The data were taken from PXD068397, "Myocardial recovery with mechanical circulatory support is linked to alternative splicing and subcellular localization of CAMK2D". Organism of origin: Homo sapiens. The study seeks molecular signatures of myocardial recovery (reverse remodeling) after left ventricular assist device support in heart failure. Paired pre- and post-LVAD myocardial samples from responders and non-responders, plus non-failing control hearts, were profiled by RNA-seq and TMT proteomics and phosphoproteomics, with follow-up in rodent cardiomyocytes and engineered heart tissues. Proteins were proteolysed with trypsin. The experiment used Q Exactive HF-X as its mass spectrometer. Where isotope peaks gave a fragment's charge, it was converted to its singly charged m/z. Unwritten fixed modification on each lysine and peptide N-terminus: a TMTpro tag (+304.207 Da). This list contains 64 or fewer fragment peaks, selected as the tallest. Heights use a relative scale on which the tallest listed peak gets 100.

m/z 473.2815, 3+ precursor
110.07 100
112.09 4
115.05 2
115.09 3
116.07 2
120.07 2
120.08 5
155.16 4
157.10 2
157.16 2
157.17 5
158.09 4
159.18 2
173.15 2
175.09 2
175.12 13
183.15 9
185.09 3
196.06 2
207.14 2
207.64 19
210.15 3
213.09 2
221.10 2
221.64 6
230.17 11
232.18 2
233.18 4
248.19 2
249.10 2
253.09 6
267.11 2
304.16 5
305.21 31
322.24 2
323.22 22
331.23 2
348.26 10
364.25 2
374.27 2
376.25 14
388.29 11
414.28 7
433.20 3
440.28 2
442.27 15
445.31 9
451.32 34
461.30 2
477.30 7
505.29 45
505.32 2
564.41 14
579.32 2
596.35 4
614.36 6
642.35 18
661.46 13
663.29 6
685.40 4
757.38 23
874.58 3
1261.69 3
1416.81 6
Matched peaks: 451.32 y1 +K; 564.41 y2 +L; 661.46 y3 +P; 331.23 y3^2; 376.25 b1 +A; 505.29 b2 +E; 642.35 b3 +H; 757.38 b4 +D; 348.26 a1; 477.30 a2; 614.36 a3; 185.09 internal DP-CO; 213.09 internal DP; 249.10 internal EH-H2O; 253.09 internal HD; 267.11 internal EH; 110.07 imm. H; 305.21 whole tag
Candidate sequences: {"AEHDPLK": 0.98}
Molecular formula: C51[13C]14H106N12[15N]4O18 | Calculated monoisotopic mass: 1416.8222 Da | Intensity explained: 60% | Backbone bonds with an ion: 6 of 6 | Observed mass: 1416.823 Da